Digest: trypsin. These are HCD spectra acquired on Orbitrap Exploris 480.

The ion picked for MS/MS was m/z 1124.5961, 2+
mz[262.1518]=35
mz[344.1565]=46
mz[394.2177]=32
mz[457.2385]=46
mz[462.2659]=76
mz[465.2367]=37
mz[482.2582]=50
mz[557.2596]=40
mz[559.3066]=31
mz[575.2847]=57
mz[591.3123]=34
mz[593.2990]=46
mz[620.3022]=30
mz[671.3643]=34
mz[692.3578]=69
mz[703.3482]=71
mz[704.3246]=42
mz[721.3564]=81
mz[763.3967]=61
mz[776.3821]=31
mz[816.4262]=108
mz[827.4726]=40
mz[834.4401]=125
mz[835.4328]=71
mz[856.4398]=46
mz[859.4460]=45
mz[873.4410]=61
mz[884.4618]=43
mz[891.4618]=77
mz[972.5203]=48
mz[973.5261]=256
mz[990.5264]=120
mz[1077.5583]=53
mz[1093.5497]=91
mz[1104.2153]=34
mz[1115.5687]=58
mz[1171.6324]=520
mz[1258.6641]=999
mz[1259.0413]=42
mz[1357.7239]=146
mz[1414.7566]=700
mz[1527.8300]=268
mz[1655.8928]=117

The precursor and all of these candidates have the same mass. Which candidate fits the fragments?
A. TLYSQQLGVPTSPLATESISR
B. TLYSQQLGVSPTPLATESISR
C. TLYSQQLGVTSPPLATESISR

B (TLYSQQLGVSPTPLATESISR). Count of matched b and y ions: 17 for A, 19 for B and 17 for C.

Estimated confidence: very strong, 99%
What each peak is: 262.1518 y2; 344.1565 internal SQQ; 457.2385 internal SQQL; 462.2659 y4; 465.2367 b4; 575.2847 b5-H2O; 591.3123 y5; 593.2990 b5; 692.3578 y6; 703.3482 b6-H2O; 704.3246 b6-NH3; 721.3564 b6; 763.3967 y7; 816.4262 b7-H2O; 834.4401 b7; 859.4460 y8-NH3; 873.4410 b8-H2O; 891.4618 b8; 972.5203 b9-H2O; 973.5261 y9; 990.5264 b9; 1077.5583 b10; 1115.5687 precursor-H2O²⁺; 1171.6324 y11; 1258.6641 y12; 1357.7239 y13; 1414.7566 y14; 1527.8300 y15; 1655.8928 y16